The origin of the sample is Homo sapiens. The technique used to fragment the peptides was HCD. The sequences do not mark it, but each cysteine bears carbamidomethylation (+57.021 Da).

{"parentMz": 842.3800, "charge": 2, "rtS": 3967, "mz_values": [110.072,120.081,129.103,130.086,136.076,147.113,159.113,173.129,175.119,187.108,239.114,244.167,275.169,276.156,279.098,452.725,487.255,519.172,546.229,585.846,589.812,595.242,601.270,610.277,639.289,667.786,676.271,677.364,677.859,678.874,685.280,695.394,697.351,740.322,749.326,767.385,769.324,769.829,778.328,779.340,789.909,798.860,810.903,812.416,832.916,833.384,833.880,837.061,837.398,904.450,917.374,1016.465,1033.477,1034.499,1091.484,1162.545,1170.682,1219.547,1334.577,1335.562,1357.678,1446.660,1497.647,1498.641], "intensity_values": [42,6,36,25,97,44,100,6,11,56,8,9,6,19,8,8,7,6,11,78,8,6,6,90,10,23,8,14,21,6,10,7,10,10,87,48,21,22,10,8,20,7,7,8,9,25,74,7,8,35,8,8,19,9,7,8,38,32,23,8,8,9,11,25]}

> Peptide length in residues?
Length: 14 residues.

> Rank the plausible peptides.
- SVYDGEEHGRFMEK, probability 90%

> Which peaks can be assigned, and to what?
imm H at 110.072, imm F at 120.081, y(1)-H2O at 129.103, y(1)-NH3 at 130.086, imm Y at 136.076, y(1) at 147.113, a(2) at 159.113, b(2) at 187.108, y(2) at 276.156, internal-YD at 279.098, y(7)²⁺ at 452.725, y(10)-H2O²⁺ at 601.270, y(10)²⁺ at 610.277, b(11)²⁺ at 639.289, y(11)²⁺ at 667.786, y(12)-H2O²⁺ at 740.322, y(12)²⁺ at 749.326, y(6) at 767.385, b(13)²⁺ at 769.324, b(13)²⁺ isotope at 769.829, y(13)²⁺ at 798.860, p-H2O²⁺ at 833.384, y(7) at 904.450, b(8) at 917.374, y(8)-NH3 at 1016.465, y(8) at 1033.477, y(9) at 1162.545, y(10) at 1219.547, y(11) at 1334.577, y(12) at 1497.647

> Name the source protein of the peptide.
Exocyst complex component 6B (EXOC6B, Q9Y2D4), residues 39 to 52.